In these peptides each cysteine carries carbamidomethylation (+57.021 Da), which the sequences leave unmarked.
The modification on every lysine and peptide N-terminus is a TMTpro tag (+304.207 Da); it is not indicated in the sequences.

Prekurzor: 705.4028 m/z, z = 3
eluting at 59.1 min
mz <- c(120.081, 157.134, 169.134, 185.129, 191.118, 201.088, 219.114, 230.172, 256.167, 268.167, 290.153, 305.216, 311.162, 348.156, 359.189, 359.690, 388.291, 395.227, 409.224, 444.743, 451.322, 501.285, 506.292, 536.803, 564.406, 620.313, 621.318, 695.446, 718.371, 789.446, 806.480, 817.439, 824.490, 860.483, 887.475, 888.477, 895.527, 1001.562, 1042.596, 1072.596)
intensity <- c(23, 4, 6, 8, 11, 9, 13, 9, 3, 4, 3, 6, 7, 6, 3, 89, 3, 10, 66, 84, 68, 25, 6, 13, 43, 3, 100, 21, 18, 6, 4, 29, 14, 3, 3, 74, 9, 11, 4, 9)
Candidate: SNDPVALAFAEMLK
Probability: 99%
Mass error: +6.0 ppm; Bonds covered: 12 of 13; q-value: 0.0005; Taxon: Mus musculus; Stretches of unproven order: S1-N2
Fragment ions:
- 451.322: y1
- 564.406: y2
- 695.446: y3
- 824.490: y4
- 895.527: y5
- 1042.596: y6
- 506.292: b2
- 621.318: b3
- 718.371: b4
- 817.439: b5
- 888.477: b6
- 1001.562: b7
- 1072.596: b8
- 806.480: y4-H2O
- 789.446: a5
- 860.483: a6
- 157.134: AL-CO internal
- 185.129: AL internal
- 191.118: AF-CO internal
- 201.088: AE internal
- 219.114: AF internal
- 256.167: ALA internal
- 268.167: PVA internal
- 290.153: AFA internal
- 348.156: FAE internal
- 120.081: immonium F
- 305.216: cleaved tag

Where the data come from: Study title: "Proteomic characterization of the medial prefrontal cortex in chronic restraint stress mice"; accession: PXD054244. Sampled organism(s): Mus musculus. Experimental condition: material: medial prefrontal cortex. The peptides result from digestion with trypsin. Instrument for these spectra: Orbitrap Fusion Lumos.